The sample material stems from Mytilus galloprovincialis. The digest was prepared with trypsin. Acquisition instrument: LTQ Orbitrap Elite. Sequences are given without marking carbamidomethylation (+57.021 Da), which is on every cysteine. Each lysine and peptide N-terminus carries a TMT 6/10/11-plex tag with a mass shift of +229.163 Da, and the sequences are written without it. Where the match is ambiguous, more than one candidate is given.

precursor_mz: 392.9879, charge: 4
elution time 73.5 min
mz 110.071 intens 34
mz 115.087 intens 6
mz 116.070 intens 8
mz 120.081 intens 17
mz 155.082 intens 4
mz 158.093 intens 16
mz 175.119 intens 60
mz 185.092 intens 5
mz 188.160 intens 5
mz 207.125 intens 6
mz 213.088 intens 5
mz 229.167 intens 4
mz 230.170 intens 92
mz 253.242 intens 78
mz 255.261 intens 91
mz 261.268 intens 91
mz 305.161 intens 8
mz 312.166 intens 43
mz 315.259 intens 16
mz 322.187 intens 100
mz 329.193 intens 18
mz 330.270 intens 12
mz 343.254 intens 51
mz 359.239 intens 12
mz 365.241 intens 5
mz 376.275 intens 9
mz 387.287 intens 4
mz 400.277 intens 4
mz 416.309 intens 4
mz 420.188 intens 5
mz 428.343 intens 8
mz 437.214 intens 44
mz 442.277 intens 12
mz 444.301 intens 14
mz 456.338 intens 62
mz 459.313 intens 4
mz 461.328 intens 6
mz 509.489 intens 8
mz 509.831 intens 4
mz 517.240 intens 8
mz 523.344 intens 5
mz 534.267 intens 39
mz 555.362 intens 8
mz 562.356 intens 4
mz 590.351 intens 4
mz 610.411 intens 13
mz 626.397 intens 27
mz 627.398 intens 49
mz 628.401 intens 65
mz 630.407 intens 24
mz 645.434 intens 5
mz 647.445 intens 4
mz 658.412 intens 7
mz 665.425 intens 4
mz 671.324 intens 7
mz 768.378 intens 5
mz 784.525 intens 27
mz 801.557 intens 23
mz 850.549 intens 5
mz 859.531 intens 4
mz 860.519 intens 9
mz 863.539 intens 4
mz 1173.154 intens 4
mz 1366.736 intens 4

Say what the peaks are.
175.119 y1 +R | 322.187 y2 +F | 437.214 y3 +D | 534.267 y4 +P | 671.324 y5 +H | 768.378 y6 +P | 343.254 b1 +L | 444.301 b2 +T | 801.557 b3 +K | 158.093 y1-NH3 | 305.161 y2-NH3 | 420.188 y3-NH3 | 517.240 y4-NH3 | 784.525 b3-NH3 | 509.831 b5-NH3++ | 315.259 a1 | 416.309 a2 | 110.071 immonium H | 120.081 immonium F | 230.170 tag ion

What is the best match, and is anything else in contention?
#1 LTKPHPDFR: 99%

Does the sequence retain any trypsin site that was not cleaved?
It has none.

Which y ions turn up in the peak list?
y1, y2, y3, y4, y5 and y6.